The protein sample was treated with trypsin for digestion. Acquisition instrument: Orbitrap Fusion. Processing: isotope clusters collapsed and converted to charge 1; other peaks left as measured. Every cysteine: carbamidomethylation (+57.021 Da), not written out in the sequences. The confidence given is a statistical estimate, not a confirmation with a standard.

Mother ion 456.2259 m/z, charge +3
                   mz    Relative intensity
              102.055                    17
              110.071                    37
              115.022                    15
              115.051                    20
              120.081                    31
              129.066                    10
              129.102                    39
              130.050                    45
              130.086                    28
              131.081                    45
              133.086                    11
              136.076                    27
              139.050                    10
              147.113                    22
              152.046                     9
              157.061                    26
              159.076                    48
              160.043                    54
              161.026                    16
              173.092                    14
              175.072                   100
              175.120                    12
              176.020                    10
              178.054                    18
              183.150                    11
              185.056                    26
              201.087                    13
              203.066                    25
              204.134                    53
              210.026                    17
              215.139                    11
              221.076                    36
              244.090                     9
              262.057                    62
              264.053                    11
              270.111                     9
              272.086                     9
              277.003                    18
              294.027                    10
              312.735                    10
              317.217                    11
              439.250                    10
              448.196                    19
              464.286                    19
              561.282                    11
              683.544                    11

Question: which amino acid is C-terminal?
K, that is, lysine.

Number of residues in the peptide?
It has 12 residues.

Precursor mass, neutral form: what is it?
1365.656 Da. Working: subtract the proton mass 1.00728 from the m/z, then multiply by 3.

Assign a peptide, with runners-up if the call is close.
DSSAELYHFIGK (prob. 99%)

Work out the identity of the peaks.
imm(E) = 102.06; imm(H) = 110.07; imm(F) = 120.08; y1-H2O = 129.10; y1-NH3 = 130.09; imm(Y) = 136.08; y1 = 147.11; a2 = 175.07; b2-H2O = 185.06; b2 = 203.07; y2 = 204.13; b3-H2O = 272.09; y3 = 317.22; y7²⁺ = 439.25; internal-YHF = 448.20; y4 = 464.29; internal-LYHF = 561.28